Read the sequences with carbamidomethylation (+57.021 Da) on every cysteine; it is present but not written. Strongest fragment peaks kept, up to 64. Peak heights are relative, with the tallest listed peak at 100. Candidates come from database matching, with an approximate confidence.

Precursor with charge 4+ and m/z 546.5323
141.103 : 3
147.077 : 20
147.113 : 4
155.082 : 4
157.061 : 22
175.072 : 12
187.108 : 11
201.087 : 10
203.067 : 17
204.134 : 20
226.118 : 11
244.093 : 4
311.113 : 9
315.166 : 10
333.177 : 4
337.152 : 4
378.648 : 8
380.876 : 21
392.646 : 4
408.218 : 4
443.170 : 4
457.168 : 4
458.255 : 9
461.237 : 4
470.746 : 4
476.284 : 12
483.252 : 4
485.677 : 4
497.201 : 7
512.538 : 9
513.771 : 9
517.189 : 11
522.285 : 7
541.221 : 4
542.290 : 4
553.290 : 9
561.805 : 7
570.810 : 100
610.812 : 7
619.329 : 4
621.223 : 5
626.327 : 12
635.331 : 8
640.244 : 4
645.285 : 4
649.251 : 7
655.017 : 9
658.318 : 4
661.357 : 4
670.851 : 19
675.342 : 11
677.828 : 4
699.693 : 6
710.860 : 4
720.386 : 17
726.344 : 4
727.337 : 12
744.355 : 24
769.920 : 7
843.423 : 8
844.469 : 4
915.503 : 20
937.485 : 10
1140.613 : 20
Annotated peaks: 147.113: y1 +K, 204.134: y2 +G, 333.177: y3 +E, 461.237: y4 +Q, 844.469: y7 +QRV, 915.503: y8 +A, 458.255: y8^2, 522.285: y9^2 +Q, 1140.613: y10 +P, 570.810: y10^2, 380.876: y10^3, 635.331: y11^2 +E, 670.851: y12^2 +A, 720.386: y13^2 +V, 769.920: y14^2 +V, 203.067: b2 +SD, 517.189: b5 +QDA, 645.285: b6 +K, 744.355: b7 +V, 843.423: b8 +V, 187.108: y2-NH3, 315.166: y3-H2O, 542.290: y5-H2O, 513.771: y9-NH3^2, 561.805: y10-H2O^2, 626.327: y11-H2O^2, 726.344: b7-H2O, 175.072: a2, 201.087: int(AE), 226.118: int(PQ), 244.093: int(DQ)
Ranking:
* SDQDAKVVAEPQAQRVQEGK [very strong]
Calculated mass: 2182.0978 Da
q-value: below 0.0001
Species: Mus musculus

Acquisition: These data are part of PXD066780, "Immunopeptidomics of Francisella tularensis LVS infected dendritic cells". No digest: the peptides were measured without adding a protease. Spectra from Q Exactive.